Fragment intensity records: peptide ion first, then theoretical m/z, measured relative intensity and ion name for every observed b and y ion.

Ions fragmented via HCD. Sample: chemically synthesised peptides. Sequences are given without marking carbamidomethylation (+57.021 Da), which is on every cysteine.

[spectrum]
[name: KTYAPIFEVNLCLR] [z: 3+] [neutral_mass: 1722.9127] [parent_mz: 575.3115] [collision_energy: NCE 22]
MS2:
175.119,80 = y_1
230.150,10 = b_2
281.155,90 = b_5^2
288.203,100 = y_2
337.697,30 = b_6^2
338.184,70 = y_5^2
387.718,140 = y_6^2
393.213,20 = b_3
411.231,110 = b_7^2
448.234,380 = y_3
452.239,30 = y_7^2
464.250,210 = b_4
475.753,320 = b_8^2
525.287,140 = b_9^2
525.774,200 = y_8^2
561.318,400 = y_4
582.308,80 = b_10^2
630.842,80 = y_10^2
638.850,60 = b_11^2
666.361,10 = y_11^2
674.387,740 = b_6
675.361,1000 = y_5
718.866,20 = b_12^2
774.429,420 = y_6
798.416,10 = y_13^2
821.456,270 = b_7
903.472,190 = y_7
950.498,570 = b_8
1049.567,80 = b_9
1050.540,130 = y_8
1163.624,70 = y_9

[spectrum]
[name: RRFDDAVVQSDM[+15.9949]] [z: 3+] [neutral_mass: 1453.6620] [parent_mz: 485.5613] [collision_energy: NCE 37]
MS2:
157.108,10 = b_2^2
166.053,700 = y_1
281.080,160 = y_2
288.156,340 = b_4^2
313.210,20 = b_2
345.670,1000 = b_5^2
368.112,30 = y_3
381.188,610 = b_6^2
430.722,960 = b_7^2
480.257,490 = b_8^2
544.286,320 = b_9^2
575.305,80 = b_4
587.802,70 = b_10^2
645.315,250 = b_11^2
690.332,60 = b_5
761.369,80 = b_6
860.437,140 = b_7
959.506,60 = b_8

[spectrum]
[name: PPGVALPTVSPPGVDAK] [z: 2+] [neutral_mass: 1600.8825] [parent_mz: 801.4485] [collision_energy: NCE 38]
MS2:
147.113,140 = y_1
195.113,60 = b_2
218.150,290 = y_2
252.134,250 = b_3
333.177,190 = y_3
351.203,530 = b_4
422.240,510 = b_5
432.245,50 = y_4
489.267,60 = y_5
535.324,460 = b_6
586.320,280 = y_6
632.377,20 = b_7
683.372,1000 = y_7
733.424,100 = b_8
770.404,200 = y_8
832.493,80 = b_9
869.473,30 = y_9
919.525,140 = b_10
970.520,30 = y_10
1067.573,260 = y_11
1180.657,30 = y_12
1251.694,20 = y_13

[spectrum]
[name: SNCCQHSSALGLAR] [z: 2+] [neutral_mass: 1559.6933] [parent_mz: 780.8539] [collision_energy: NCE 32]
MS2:
175.119,300 = y_1
202.082,130 = b_2
246.156,180 = y_2
359.240,50 = y_3
362.113,240 = b_3
416.262,340 = y_4
456.257,90 = y_9^2
522.144,80 = b_4
529.346,200 = y_5
600.301,110 = y_11^2
600.383,160 = y_6
650.202,40 = b_5
680.316,330 = y_12^2
687.415,410 = y_7
737.338,140 = y_13^2
774.447,1000 = y_8
787.261,140 = b_6
874.293,90 = b_7
911.506,830 = y_9
961.325,20 = b_8
1032.362,70 = b_9
1039.564,270 = y_10
1145.446,80 = b_10
1199.595,190 = y_11
1202.468,40 = b_11
1315.552,40 = b_12
1359.626,50 = y_12
1386.589,30 = b_13

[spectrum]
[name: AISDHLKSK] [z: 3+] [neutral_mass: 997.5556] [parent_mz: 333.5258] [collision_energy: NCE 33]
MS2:
147.113,900 = y_1
185.128,150 = b_2
234.145,1000 = y_2
306.695,830 = y_5^2
362.240,460 = y_3
364.208,240 = y_6^2
407.725,410 = y_7^2
475.324,630 = y_4
612.383,330 = y_5
727.410,90 = y_6
814.442,170 = y_7

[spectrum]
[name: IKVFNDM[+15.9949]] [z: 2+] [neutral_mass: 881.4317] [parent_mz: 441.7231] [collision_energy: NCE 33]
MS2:
166.053,1000 = y_1
242.186,750 = b_2
281.080,930 = y_2
341.255,440 = b_3
395.123,390 = y_3
488.323,100 = b_4
542.192,140 = y_4
717.393,280 = b_6
769.355,400 = y_6

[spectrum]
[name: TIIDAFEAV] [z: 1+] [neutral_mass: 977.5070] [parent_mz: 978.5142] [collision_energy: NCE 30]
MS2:
189.123,70 = y_2
215.139,1000 = b_2
328.223,120 = b_3
443.250,460 = b_4
465.234,100 = y_4
514.287,450 = b_5
661.356,100 = b_6
790.398,160 = b_7

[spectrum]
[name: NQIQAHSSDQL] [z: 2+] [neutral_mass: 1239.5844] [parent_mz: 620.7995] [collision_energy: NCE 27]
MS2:
132.102,80 = y_1
243.109,1000 = b_2
260.160,90 = y_2
356.193,300 = b_3
375.187,20 = y_3
484.251,40 = b_4
491.223,140 = b_9^2
549.251,30 = y_5
555.252,220 = b_10^2
563.778,20 = y_10^2
686.310,120 = y_6
692.347,50 = b_6
757.348,190 = y_7
779.379,30 = b_7
866.411,50 = b_8
885.406,320 = y_8
981.438,290 = b_9
998.490,560 = y_9
1109.497,90 = b_10

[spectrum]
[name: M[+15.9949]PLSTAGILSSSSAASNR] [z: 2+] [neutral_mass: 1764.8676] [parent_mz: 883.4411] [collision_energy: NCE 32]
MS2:
175.119,130 = y_1
245.095,530 = b_2
289.162,50 = y_2
358.180,600 = b_3
376.194,70 = y_3
445.212,120 = b_4
447.231,90 = y_4
518.268,90 = y_5
546.259,40 = b_5
605.300,80 = y_6
617.296,40 = b_6
674.318,80 = b_7
692.332,140 = y_7
779.364,290 = y_8
787.402,60 = b_8
809.923,40 = y_17^2
866.396,750 = y_9
979.480,1000 = y_10
1074.550,30 = b_11
1092.564,200 = y_11
1149.586,990 = y_12
1220.623,540 = y_13
1321.671,510 = y_14
1390.688,80 = b_15
1408.703,860 = y_15
1521.787,150 = y_16

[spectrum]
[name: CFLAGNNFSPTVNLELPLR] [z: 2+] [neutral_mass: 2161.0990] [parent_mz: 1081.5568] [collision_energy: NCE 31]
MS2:
175.119,240 = y_1
308.106,570 = b_2
385.256,460 = y_3
421.190,660 = b_3
498.340,240 = y_4
627.382,100 = y_5
740.466,100 = y_6
854.509,400 = y_7
1151.678,1000 = y_10
1238.710,660 = y_11
1385.779,320 = y_12
1499.822,260 = y_13
1613.865,130 = y_14
1670.886,450 = y_15
1741.923,130 = y_16